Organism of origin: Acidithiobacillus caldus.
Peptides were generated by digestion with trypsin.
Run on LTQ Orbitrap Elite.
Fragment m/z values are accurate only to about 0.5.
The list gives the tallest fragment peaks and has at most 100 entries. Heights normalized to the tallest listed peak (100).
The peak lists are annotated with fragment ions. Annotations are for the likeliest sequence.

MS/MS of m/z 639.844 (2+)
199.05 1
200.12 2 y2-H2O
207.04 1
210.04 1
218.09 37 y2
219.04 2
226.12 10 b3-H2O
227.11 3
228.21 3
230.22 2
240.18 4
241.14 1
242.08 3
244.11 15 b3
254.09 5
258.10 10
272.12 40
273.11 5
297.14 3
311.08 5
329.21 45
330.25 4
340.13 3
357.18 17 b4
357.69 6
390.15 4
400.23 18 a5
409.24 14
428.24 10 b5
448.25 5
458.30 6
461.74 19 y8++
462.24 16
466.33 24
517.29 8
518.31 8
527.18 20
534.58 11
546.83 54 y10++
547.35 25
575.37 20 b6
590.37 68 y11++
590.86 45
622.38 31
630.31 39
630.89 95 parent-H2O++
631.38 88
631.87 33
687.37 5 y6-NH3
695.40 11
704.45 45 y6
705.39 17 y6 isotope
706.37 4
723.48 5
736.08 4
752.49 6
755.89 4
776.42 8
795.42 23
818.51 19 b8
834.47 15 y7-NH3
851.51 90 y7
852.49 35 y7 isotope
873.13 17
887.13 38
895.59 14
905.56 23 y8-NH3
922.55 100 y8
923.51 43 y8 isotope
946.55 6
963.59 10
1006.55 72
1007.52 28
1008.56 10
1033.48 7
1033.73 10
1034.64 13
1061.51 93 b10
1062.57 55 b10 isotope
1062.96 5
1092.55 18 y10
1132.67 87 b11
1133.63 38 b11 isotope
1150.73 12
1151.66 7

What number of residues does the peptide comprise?
A total of 12 residues.

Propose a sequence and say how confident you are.
VSGIAFSRNEAK
Chance of being right: 99%